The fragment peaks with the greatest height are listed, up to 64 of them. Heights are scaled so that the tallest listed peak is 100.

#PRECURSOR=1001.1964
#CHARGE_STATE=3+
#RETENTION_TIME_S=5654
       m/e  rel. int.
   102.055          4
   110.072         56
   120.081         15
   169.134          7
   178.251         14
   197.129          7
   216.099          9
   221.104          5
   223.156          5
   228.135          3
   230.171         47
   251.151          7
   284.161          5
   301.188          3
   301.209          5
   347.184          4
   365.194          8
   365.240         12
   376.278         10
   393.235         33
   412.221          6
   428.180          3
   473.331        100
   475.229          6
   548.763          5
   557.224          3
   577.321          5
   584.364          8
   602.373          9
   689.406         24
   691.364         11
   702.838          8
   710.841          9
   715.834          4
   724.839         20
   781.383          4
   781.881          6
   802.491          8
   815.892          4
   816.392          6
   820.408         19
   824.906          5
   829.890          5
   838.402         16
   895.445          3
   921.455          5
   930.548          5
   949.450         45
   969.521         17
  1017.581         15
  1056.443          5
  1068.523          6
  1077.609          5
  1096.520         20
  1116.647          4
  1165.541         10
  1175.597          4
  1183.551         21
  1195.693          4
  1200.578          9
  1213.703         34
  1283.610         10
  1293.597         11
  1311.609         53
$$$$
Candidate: [+229.1629]-YPSNEEFSQHLNIPVSQLSEPK[+229.1629], 99%
Calculated monoisotopic mass: 3000.5598 Da
Bonds covered: 20 of 21
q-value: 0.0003
Organism: Desulfitobacterium hafniense
Order not shown by the fragments: P2-S3
Fragment matches: 473.331: y_2+ | 110.072: H immonium | 1311.609: b_9+ | 230.171: tag ion | 949.450: b_6+ | 1213.703: y_9+ | 393.235: b_1+ | 689.406: y_4+ | 1183.551: b_8+ | 1096.520: b_7+ | 724.839: b_10++ | 820.408: b_5+ | 838.402: b_12++ | 1017.581: y_7+ | 120.081: F immonium | 365.240: a_1+ | 1293.597: b_9-H2O+ | 691.364: b_4+ | 1165.541: b_8-H2O+ | 1283.610: a_9+ | 376.278: y_1+ | 216.099: int. SQ | 602.373: y_3+ | 802.491: y_5+ | 365.194: int. HLN | 584.364: y_3-H2O+ | 251.151: int. HL | 197.129: int. PV | 169.134: int. PV-CO | 412.221: int. PVSQ | 781.881: b_11++ isotope | 1068.523: a_7+ | 284.161: int. PVS | 921.455: a_6+ | 223.156: int. HL-CO | 829.890: b_12-NH3++ | 577.321: b_3+ | 930.548: y_6+ | 1116.647: y_8+ | 715.834: b_10-H2O++ | 1195.693: y_9-H2O+ | 781.383: b_11++ | 102.055: E immonium | 557.224: int. PSNEE | 228.135: int. LN | 428.180: int. PSNE

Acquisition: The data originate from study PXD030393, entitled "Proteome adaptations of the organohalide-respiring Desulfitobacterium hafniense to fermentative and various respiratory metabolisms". Sample: Desulfitobacterium hafniense DCB-2. Conditions of this sample: strain: DCB-2; material: cells; extract: OFF-Gel peptide fraction; fraction: 03. The protease used was trypsin. How were the spectra acquired? On Orbitrap Fusion Lumos, using HCD.